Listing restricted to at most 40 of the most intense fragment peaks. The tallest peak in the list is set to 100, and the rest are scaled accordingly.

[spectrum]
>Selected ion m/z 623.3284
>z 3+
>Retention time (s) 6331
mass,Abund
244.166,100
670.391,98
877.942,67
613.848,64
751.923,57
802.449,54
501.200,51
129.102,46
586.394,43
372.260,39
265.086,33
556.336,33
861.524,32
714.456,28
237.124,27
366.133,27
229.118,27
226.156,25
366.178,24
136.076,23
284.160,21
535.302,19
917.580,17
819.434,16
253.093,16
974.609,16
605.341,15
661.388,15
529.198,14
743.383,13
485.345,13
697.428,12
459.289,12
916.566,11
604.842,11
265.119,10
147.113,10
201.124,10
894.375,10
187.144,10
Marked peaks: 147.11 = y1 +K | 244.17 = y2 +P | 372.26 = y3 +K | 485.35 = y4 +I | 586.39 = y5 +T | 714.46 = y6 +Q | 861.52 = y7 +F | 974.61 = y8 +L | 556.34 = y9++ +H | 613.85 = y10++ +D | 670.39 = y11++ +I | 751.92 = y12++ +Y | 802.45 = y13++ +T | 535.30 = y13+++ | 877.94 = y14++ +C[Trioxidation] | 265.09 = b2 +IC[Trioxidation] | 366.13 = b3 +T | 529.20 = b4 +Y | 894.38 = b7 +IDH | 129.10 = y1-H2O | 226.16 = y2-H2O | 697.43 = y6-NH3 | 604.84 = y10-H2O++ | 605.34 = y10-NH3++ | 661.39 = y11-H2O++ | 501.20 = a4 | 201.12 = int ID-CO | 229.12 = int ID | 237.12 = int TY-CO | 253.09 = int DH | 265.12 = int TY | 366.18 = int IDH | 136.08 = imm. Y
Top hit: IC[Trioxidation]TYIDHLFQTIKPK
P(correct): 0.90
Next best: none close
Mods: trioxidation on C2; Formula: C85H134N20O25S; Mass error: +4.5 ppm; Explained intensity: 91%; Cleavages seen: 14 of 14; Source protein: 5'-3' exoribonuclease 1 (XRN1, P22147); Position in protein: 64-78; Precursor neutral mass: 1866.963 Da; Residues the ladder does not order: none

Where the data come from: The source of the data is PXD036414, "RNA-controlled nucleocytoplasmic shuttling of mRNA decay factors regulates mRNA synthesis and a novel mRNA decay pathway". Sample origin: Saccharomyces cerevisiae. The study asks how nucleocytoplasmic shuttling of the yeast mRNA decay factor Xrn1, imported by the karyopherin Kap120 through two nuclear localization sequences, controls mRNA synthesis and decay. Proteomics runs profile the interactome of FLAG-tagged Xrn1 purified from yeast. Recorded for this sample: treatment: anti-FLAG pull-down (bait Xrn1-FLAG); extract: SDS-PAGE in-gel tryptic digest. The protein sample was treated with trypsin for digestion. Data were collected with HCD fragmentation on Q Exactive.